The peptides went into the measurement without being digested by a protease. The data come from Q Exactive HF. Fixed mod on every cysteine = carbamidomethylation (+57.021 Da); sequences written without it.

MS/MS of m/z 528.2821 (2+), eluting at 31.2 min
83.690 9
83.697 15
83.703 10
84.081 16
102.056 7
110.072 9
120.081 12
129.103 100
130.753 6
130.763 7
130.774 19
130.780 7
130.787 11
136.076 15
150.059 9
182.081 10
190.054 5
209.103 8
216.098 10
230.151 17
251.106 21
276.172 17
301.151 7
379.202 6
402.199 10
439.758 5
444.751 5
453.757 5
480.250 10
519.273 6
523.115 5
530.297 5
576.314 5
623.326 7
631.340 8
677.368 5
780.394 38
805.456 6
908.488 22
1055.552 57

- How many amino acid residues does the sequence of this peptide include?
  9 residues in total.

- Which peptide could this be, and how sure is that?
  FKSNVTKTM - 99%

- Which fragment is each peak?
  {"y1 +M": 150.059, "y2 +T": 251.106, "y3 +K": 379.202, "y4 +T": 480.250, "y7 +SNV": 780.394, "y8 +K": 908.488, "b2 +FK": 276.172, "b5 +SNV": 576.314, "b6 +T": 677.368, "b7 +K": 805.456, "b8²⁺ +T": 453.757, "b8-H2O²⁺": 444.751, "precursor-H2O²⁺": 519.273, "precursor": 1055.552, "int SNV": 301.151, "int SNVT": 402.199, "imm K-NH3": 84.081, "imm F": 120.081}

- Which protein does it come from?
  PRELI domain-containing protein 1, mitochondrial (PRELID1, Q9Y255), residues 151 to 159.

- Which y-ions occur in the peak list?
  y1, y2, y3, y4, y7 and y8.

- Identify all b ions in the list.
  b2, b5, b6, b7 and b8.